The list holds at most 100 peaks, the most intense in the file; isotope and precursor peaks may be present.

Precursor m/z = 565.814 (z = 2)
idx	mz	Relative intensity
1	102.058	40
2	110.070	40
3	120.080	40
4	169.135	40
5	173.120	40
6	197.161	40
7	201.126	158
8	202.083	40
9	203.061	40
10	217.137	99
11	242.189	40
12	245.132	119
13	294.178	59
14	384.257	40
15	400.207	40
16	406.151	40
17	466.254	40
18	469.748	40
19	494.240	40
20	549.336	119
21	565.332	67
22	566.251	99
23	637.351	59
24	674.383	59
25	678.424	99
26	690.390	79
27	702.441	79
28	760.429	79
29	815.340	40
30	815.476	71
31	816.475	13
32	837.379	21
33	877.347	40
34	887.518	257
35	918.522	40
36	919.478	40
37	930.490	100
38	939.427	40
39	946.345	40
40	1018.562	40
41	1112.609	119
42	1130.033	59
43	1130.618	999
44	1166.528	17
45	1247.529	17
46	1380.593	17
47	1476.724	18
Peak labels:
* 294.18 = y2 +FK
* 678.42 = y6
* 815.48 = y7 +H
* 930.49 = y8 +D
* 201.13 = b2 +SL
* 1130.62 = precursor
* 110.07 = Imm-H
* 120.08 = Imm-F
* 816.48 = y7 iso1
Leading candidate: SLDHLGLTFK
P(correct): 90%
Close rivals: nothing close
Chemical formula: C52H83N13O15
Intensity explained: 42%
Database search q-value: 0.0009
Precursor neutral mass: 1129.613 Da

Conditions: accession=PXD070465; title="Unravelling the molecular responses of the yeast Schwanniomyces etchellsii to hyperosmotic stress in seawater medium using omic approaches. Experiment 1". Digestion: trypsin. The instrument in this experiment was TripleTOF 6600+.